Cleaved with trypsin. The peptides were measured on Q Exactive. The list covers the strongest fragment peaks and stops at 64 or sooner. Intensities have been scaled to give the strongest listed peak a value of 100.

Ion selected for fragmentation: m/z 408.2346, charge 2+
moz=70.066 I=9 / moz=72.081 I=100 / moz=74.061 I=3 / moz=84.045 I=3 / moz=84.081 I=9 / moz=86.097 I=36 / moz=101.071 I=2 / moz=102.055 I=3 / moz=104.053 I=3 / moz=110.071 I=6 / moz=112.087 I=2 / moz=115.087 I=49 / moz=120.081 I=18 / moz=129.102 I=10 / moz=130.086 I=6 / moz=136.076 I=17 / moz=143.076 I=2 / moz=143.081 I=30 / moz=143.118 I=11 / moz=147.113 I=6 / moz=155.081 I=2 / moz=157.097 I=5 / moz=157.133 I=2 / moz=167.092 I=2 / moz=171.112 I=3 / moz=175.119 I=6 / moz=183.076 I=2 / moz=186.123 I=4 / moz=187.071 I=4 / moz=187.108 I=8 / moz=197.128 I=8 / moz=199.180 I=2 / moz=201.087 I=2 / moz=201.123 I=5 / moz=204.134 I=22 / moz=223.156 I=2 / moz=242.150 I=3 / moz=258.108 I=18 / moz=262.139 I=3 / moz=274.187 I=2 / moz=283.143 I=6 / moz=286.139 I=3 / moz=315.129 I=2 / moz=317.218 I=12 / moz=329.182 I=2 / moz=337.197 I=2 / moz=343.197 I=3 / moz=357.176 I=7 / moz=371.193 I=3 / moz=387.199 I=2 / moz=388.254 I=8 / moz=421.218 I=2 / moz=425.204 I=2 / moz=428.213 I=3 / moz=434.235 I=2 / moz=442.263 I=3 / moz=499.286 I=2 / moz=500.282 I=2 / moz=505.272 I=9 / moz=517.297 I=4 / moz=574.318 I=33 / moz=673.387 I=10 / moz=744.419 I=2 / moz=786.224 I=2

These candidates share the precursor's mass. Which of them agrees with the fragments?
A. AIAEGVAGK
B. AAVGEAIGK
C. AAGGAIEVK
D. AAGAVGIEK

B: AAVGEAIGK.

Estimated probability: 99%
Ion assignments: 72.081: V immonium, 84.045: E-H2O immonium, 84.081: K-NH3 immonium, 86.097: L/I immonium, 102.055: E immonium, 115.087: a2, 129.102: y1-H2O, 130.086: y1-NH3, 143.081: b2, 143.118: internal-AV-CO, 147.113: y1, 157.097: internal-VG, 171.112: internal-AV, 183.076: internal-EA-H2O, 186.123: y2-H2O, 187.071: internal-GE, 187.108: y2-NH3, 201.087: internal-EA, 204.134: y2, 242.150: b3, 258.108: internal-GEA, 286.139: internal-VGE, 317.218: y3, 337.197: y7++, 357.176: internal-AVGE, 371.193: internal-GEAI, 388.254: y4, 428.213: b5, 499.286: y5-H2O, 517.297: y5, 574.318: y6, 673.387: y7, 744.419: y8